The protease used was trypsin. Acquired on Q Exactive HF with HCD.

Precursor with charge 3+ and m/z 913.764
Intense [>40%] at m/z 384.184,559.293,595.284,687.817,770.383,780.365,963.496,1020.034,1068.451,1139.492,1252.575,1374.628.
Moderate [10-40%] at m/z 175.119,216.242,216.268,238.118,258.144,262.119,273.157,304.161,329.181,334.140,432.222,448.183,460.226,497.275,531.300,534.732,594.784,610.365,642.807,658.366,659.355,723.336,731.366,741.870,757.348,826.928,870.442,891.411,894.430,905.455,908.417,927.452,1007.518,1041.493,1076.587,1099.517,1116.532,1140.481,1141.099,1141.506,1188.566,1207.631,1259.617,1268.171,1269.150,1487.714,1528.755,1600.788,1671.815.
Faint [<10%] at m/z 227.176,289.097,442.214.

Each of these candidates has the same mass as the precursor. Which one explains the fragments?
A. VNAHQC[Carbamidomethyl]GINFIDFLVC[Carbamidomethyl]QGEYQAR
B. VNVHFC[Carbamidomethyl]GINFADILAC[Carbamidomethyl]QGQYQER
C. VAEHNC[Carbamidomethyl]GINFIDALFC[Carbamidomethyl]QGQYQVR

Answer: B
Matched b and y ions per candidate: 3 for A, 21 for B and 1 for C.

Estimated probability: 99%
What each peak is:
  175.12 y1
  227.18 int(IL)
  262.12 int(NF)
  289.10 int(C[Carbamidomethyl]Q)
  304.16 y2
  334.14 int(FAD)
  432.22 y3
  448.18 int(NFAD)
  534.73 y8²⁺
  594.78 b10²⁺
  595.28 y4
  687.82 b12²⁺
  723.34 y5
  757.35 b6
  780.37 y6
  908.42 y7
  927.45 b8
  1041.49 b9
  1068.45 y8
  1139.49 y9
  1188.57 b10
  1252.58 y10
  1374.63 b12
  1487.71 b13
  1600.79 b14
  1671.82 b15
Probable co-eluting peptide: SGLAMVVNGSAEPSAQLLVSSIGVVGTAEENRGHSAR, charge 4, m/z 913.47; its peaks: b3 258.14, b4 329.18, b5 460.23, b6 559.29, b12 1116.53